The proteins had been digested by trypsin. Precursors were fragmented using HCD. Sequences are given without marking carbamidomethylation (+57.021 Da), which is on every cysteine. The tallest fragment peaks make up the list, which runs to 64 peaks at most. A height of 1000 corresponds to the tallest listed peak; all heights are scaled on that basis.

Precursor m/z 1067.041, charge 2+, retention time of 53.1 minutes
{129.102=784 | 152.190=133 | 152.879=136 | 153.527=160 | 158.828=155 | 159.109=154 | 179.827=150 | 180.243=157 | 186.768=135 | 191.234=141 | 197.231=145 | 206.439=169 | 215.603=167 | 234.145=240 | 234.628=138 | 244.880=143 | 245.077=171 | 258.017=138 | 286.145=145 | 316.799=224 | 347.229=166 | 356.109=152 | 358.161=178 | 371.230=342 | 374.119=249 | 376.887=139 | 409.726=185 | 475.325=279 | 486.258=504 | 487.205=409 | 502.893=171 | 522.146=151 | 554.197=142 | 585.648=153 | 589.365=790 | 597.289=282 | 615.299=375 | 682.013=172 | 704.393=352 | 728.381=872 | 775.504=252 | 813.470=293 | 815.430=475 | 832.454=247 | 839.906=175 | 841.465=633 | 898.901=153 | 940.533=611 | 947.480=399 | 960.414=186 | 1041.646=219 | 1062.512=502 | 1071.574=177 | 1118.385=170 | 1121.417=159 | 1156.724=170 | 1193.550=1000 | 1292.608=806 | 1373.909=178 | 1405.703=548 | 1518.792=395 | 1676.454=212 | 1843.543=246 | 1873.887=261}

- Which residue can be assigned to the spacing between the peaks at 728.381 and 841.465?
  The residue mass of leucine or isoleucine (L/I) is 113.084, which matches the gap of 113.084.

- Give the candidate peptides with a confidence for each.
  KLEDEILVMDDQN(deam)NKLSK
Match confidence: fairly high, 90%
Alternative assignments: KLEDEILVMDDQNN(deam)KLSK - very low, 5%
Too few site-determining ions to place the modification firmly.

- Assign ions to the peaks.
  129.10 = y1-H2O; 234.15 = y2; 245.08 = internal-ED; 347.23 = y3; 356.11 = internal-EDE-H2O; 358.16 = internal-LED; 371.23 = b3; 374.12 = internal-EDE; 475.33 = y4; 486.26 = b4; 487.21 = internal-LEDE; 589.37 = y5; 615.30 = b5; 704.39 = y6; 728.38 = b6; 813.47 = a7; 815.43 = y7-NH3; 832.45 = y7; 841.47 = b7; 940.53 = b8; 947.48 = y8; 1062.51 = y9; 1071.57 = b9; 1193.55 = y10; 1292.61 = y11; 1405.70 = y12; 1518.79 = y13; 1873.89 = y16-H2O